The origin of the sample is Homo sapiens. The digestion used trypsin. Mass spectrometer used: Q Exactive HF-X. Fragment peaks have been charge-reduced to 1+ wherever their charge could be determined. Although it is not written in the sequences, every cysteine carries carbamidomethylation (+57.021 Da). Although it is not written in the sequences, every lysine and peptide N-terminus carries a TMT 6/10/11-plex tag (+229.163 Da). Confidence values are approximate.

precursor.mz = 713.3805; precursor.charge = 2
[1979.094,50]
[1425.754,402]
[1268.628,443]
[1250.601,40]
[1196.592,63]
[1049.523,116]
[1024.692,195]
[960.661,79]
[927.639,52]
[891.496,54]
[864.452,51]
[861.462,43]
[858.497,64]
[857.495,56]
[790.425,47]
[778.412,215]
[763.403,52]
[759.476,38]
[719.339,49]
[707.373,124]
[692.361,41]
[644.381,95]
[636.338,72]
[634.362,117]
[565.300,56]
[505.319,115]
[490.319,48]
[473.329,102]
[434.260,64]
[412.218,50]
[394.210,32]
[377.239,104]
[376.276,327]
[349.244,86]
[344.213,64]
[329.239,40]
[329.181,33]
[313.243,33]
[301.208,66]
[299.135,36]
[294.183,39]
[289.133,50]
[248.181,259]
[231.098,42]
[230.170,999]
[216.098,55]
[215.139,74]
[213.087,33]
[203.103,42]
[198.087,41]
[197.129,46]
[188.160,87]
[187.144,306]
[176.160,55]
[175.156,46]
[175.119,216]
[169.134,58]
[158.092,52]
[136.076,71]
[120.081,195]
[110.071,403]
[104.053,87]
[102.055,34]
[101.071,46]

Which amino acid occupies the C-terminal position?
Arginine, R.

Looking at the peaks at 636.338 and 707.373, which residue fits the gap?
A difference of 71.035 is observed; it matches alanine (A), residue mass 71.037.

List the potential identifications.
FGMAAALAGTMR
Confidence in the match: confident

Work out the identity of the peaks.
230.170 (intact tag) | 1425.754 (parent) | 175.119 (y1) | 778.412 (b6) | 120.081 (imm(F)) | 707.373 (b5) | 1049.523 (y11) | 377.239 (b1) | 104.053 (imm(M)) | 349.244 (a1) | 636.338 (b4) | 434.260 (b2) | 565.300 (b3) | 891.496 (b7) | 158.092 (y1-NH3) | 289.133 (y2-NH3) | 790.425 (y8) | 861.462 (y9)

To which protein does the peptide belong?
Very long-chain specific acyl-CoA dehydrogenase, mitochondrial (ACADVL, P49748), residues 342 to 353.

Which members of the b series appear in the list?
b1, b2, b3, b4, b5, b6 and b7.

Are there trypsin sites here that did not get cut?
No missed sites.